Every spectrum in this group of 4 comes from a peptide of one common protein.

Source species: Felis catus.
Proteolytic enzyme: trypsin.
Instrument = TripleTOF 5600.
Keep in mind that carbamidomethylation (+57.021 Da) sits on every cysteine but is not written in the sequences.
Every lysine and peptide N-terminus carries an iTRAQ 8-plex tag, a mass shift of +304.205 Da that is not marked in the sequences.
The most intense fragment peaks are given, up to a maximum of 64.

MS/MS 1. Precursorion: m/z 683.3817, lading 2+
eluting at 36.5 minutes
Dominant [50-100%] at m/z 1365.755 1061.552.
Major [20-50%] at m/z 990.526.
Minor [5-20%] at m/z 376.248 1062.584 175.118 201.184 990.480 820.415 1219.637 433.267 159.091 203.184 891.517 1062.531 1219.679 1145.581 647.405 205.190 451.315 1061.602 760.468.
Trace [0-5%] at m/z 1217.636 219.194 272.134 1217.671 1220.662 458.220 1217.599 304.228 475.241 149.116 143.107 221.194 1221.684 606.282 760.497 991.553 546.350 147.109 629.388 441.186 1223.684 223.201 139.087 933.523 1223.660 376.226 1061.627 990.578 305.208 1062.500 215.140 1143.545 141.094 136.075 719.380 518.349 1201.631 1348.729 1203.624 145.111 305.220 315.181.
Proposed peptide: AGLTLMWNR (almost certain, 99%)
Annotation: y1+ = 175.118; y3+ = 475.241; y4+ = 606.282; y6+ = 820.415; y8+ = 990.526; b1+ = 376.248; b2+ = 433.267; b3+ = 546.350; b4+ = 647.405; b5+ = 760.497; b6+ = 891.517; y2-NH3+ = 272.134; y3-NH3+ = 458.220; b4-H2O+ = 629.388; p+ = 1365.755; immonium W = 159.091

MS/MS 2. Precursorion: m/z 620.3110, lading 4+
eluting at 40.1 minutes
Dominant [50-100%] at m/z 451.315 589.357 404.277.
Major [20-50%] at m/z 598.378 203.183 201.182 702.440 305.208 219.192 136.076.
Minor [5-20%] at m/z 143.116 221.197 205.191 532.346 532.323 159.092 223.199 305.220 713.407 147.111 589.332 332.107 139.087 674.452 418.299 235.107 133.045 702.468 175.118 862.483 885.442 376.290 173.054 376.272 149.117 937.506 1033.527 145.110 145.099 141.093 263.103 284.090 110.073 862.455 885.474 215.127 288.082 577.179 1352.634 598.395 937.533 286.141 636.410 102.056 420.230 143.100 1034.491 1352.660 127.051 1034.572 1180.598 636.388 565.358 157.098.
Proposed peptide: VQGLCGNFNGLEGDDFK (highly likely, 90%)
Annotation: y1+ = 451.315; y2+ = 598.378; y3+ = 713.407; y5+ = 885.442; b1+ = 404.277; b3+ = 589.357; b4+ = 702.440; b5+ = 862.483; b7+ = 1033.527; b8+ = 1180.598; a1+ = 376.290; GDD internal = 288.082; intact tag = 305.208

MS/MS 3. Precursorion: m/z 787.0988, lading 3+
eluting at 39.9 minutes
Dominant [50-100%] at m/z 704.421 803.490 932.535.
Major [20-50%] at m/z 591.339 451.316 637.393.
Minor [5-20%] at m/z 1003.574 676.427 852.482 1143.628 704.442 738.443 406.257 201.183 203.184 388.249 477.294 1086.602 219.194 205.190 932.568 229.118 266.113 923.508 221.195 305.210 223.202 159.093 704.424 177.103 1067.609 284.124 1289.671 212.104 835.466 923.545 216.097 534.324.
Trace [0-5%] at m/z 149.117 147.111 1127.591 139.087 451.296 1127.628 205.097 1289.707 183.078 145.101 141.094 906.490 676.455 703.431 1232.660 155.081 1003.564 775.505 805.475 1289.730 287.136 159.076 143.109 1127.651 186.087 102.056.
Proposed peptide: TAGGLVEATGAGFANTWK (almost certain, 99%)
Annotation: y1+ = 451.316; y2+ = 637.393; y3+ = 738.443; y4+ = 852.482; y5+ = 923.508; y7+ = 1127.628; b1+ = 406.257; b2+ = 477.294; b3+ = 534.324; b4+ = 591.339; b5+ = 704.424; b6+ = 803.490; b7+ = 932.535; b8+ = 1003.574; b11+ = 1232.660; b12+ = 1289.707; y4-NH3+ = 835.466; y5-NH3+ = 906.490; b9-H2O+ = 1086.602; b10-H2O+ = 1143.628; a5+ = 676.427; TG internal = 159.076; GF-CO internal = 177.103; AN internal = 186.087; GF internal = 205.097; NT internal = 216.097; VE internal = 229.118; ANT internal = 287.136; immonium E = 102.056; immonium W = 159.093; intact tag = 305.210

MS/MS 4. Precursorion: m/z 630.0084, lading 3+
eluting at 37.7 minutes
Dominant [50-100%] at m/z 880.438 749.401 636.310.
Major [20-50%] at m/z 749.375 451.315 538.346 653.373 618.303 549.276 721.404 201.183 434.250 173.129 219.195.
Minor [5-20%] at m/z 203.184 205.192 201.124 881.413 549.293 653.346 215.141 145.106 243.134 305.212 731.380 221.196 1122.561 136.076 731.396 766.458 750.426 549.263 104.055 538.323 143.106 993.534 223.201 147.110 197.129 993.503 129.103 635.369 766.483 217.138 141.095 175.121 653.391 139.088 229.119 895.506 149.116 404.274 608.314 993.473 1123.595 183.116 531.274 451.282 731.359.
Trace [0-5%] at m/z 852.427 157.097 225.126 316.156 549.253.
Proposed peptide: EDSLMLELDSK (almost certain, 99%)
Annotation: y1+ = 451.315; y2+ = 538.346; y3+ = 653.373; y4+ = 766.458; y5+ = 895.506; b1+ = 434.250; b2+ = 549.276; b3+ = 636.310; b4+ = 749.401; b5+ = 880.438; b6+ = 993.534; b7+ = 1122.561; y3-H2O+ = 635.369; b2-H2O+ = 531.274; b3-H2O+ = 618.303; b4-H2O+ = 731.380; a3+ = 608.314; a4+ = 721.404; SL-CO internal = 173.129; SL internal = 201.124; LD internal = 229.119; LE internal = 243.134; immonium M = 104.055; intact tag = 305.212

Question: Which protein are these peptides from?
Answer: VWFD domain-containing protein (MUC2, A0ABI7W5L6).

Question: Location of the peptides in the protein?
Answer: AGLTLMWNR (141-149), EDSLMLELDSK (150-160), VQGLCGNFNGLEGDDFK (523-539), TAGGLVEATGAGFANTWK (540-557).

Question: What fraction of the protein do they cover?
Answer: 55 of 1390 residues covered (4%).